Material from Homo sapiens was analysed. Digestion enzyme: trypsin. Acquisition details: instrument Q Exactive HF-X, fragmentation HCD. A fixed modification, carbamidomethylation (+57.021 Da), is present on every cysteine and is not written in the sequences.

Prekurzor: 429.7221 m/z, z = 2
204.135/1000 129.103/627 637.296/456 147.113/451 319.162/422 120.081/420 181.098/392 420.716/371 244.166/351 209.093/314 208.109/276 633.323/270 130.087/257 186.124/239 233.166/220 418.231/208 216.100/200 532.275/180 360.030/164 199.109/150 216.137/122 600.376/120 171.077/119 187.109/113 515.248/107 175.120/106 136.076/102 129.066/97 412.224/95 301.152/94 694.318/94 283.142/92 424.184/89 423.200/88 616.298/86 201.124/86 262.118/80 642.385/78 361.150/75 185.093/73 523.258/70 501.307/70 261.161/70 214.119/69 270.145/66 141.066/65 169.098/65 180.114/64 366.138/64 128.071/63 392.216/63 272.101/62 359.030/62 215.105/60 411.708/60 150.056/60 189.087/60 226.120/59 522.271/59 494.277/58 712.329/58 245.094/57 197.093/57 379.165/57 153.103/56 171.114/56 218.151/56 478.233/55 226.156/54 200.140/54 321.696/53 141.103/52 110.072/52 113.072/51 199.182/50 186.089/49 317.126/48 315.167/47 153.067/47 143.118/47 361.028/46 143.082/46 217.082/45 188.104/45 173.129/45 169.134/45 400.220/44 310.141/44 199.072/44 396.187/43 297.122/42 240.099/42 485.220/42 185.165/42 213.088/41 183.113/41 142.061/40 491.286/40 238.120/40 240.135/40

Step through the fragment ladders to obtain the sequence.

Precursor m/z = 429.7221, charge = 2+, neutral mass = 857.430 Da.

For the y series, read from the C-terminus and start from water plus a proton (19.018):
y1 147.113: +128.095 = K
y2 204.135: +57.022 = G
y3 319.162: +115.027 = D
y4 418.231: +99.069 = V
y5 532.275: +114.044 = N
y6 633.323: +101.048 = T
Subtract the last y ion from the whole peptide (MH+): 225.11 = a gap that could be P + Q

b series | from N-terminus | start H+ (1.007):
b2 226.120: +225.113 = a gap that could be P + Q
b 712.329: +486.209 = a gap, left open
Going from the last b ion to the whole peptide (MH+ minus water): 128.10 = K

Putting the steps together: [225.113]TNVDGK. This is not a full sequence.

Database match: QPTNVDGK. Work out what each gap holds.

QP accounts for the 225.113 gap (calc. 225.111).
Total: 857.424 Da calculated, 857.430 Da from the precursor.

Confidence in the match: near certain, 99%
Matched peaks:
204.135 y2
129.103 y1-H2O
637.296 b6-H2O
147.113 y1
319.162 y3
181.098 internal PT-H2O
420.716 p-H2O++
209.093 b2-NH3
208.109 b2-H2O
633.323 y6
130.087 y1-NH3
186.124 y2-H2O
418.231 y4
216.100 internal TN
532.275 y5
199.109 internal PT
187.109 y2-NH3
515.248 y5-NH3
412.224 internal PTNV
301.152 y3-H2O
694.318 b7-H2O
424.184 b4-NH3
423.200 b4-H2O
616.298 y6-NH3
523.258 b5-NH3
214.119 internal NV
215.105 internal VD
226.120 b2
522.271 b5-H2O
712.329 b7
171.114 internal PT-CO
315.167 internal TNV
188.104 internal TN-CO
400.220 y4-H2O
310.141 b3-NH3